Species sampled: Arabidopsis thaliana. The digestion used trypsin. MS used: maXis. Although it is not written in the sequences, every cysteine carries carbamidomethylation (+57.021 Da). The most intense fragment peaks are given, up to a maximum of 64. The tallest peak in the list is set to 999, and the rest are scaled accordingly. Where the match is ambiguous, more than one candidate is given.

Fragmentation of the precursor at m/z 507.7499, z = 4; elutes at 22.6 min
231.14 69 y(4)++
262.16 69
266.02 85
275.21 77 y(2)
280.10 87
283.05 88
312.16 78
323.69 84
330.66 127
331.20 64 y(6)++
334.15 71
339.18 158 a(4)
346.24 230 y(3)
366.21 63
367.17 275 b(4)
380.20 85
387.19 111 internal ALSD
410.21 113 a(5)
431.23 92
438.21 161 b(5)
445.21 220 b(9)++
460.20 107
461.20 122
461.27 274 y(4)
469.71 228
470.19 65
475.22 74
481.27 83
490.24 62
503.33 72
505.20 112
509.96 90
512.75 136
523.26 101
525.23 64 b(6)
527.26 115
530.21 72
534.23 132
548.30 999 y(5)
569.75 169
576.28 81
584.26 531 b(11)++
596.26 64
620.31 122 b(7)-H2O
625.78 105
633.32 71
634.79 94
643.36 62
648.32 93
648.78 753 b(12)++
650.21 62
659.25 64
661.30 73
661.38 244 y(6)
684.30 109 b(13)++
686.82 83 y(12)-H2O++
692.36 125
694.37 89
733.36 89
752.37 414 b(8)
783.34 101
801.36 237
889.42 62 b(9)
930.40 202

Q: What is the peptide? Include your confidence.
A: SAAHASLNHYDEALSDAKK
How sure: confident

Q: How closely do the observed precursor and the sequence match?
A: Using the theoretical m/z of 507.7500, one obtains an error of -0.2 ppm.